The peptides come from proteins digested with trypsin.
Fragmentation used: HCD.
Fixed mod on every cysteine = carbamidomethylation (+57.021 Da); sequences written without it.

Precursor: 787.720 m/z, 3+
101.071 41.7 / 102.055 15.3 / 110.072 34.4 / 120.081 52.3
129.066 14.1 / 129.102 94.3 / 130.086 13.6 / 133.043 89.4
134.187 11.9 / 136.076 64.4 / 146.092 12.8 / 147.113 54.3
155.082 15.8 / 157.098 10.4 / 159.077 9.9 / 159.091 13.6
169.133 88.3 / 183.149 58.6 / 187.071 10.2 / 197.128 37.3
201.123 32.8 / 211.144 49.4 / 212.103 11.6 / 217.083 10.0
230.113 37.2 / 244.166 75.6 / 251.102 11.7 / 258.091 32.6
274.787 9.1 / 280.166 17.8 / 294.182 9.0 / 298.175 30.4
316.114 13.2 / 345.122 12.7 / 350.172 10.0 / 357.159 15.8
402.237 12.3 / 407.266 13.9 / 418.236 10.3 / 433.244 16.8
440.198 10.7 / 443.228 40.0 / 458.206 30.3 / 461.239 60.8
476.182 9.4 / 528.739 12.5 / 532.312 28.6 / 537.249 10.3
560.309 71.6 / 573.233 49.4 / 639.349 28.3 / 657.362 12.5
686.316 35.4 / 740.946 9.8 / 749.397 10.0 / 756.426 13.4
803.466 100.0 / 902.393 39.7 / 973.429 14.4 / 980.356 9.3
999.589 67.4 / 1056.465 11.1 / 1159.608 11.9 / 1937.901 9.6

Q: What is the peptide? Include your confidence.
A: {"LPCSLDSEATQCPVPLSYVPK": "98%"}

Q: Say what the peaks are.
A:
147.113 → y1
244.166 → y2
803.466 → y7
402.237 → y7^2+
999.589 → y9
1159.608 → y10
211.144 → b2
458.206 → b4
686.316 → b6
902.393 → b8
973.429 → b9
129.102 → y1-H2O
130.086 → y1-NH3
440.198 → b4-H2O
1056.465 → b10-H2O
183.149 → a2
280.166 → int PLS-H2O
294.182 → int PVP
298.175 → int PLS
345.122 → int PCS
350.172 → int SYV
357.159 → int CPV
407.266 → int PVPL
461.239 → int PLSY
476.182 → int CSLD
560.309 → int PLSYV
573.233 → int PCSLD
657.362 → int PVPLSY
101.071 → imm(Q)
102.055 → imm(E)
133.043 → imm(C(cam))
136.076 → imm(Y)

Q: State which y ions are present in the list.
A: y1, y2, y7, y9 and y10.